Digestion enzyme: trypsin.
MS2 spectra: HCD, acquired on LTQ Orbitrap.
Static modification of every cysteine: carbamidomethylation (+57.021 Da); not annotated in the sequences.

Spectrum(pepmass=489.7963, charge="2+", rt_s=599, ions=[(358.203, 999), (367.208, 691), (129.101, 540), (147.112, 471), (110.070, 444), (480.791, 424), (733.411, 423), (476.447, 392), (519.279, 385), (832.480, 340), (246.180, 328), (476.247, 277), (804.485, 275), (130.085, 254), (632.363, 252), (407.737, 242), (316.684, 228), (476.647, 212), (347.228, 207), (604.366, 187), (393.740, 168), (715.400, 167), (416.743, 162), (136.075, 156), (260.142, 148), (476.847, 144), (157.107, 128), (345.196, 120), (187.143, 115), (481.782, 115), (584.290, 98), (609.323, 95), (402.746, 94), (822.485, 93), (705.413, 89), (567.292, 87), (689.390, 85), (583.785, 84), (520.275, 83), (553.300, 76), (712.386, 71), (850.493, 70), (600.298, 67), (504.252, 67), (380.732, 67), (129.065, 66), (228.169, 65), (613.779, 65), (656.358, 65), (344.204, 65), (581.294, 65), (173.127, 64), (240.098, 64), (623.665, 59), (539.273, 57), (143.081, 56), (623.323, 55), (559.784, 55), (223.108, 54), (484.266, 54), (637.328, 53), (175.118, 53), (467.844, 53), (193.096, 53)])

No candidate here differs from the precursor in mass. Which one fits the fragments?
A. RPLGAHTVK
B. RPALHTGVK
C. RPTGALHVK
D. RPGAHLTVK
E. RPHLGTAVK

Answer: D, RPGAHLTVK. Number of matched b and y ions: 10 for A, 7 for B, 7 for C, 12 for D and 7 for E.

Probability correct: 0.98
Interpreted peaks:
m/z 147.11: y1
m/z 246.18: y2
m/z 347.23: y3
m/z 822.49: y8
m/z 519.28: b5
m/z 260.14: b5++
m/z 632.36: b6
m/z 316.68: b6++
m/z 733.41: b7
m/z 367.21: b7++
m/z 832.48: b8
m/z 416.74: b8++
m/z 129.10: y1-H2O
m/z 130.09: y1-NH3
m/z 228.17: y2-H2O
m/z 402.75: y8-H2O++
m/z 715.40: b7-H2O
m/z 358.20: b7-H2O++
m/z 407.74: b8-H2O++
m/z 604.37: a6
m/z 705.41: a7
m/z 804.49: a8
m/z 480.79: precursor-H2O++
m/z 129.07: int. GA
m/z 110.07: imm. H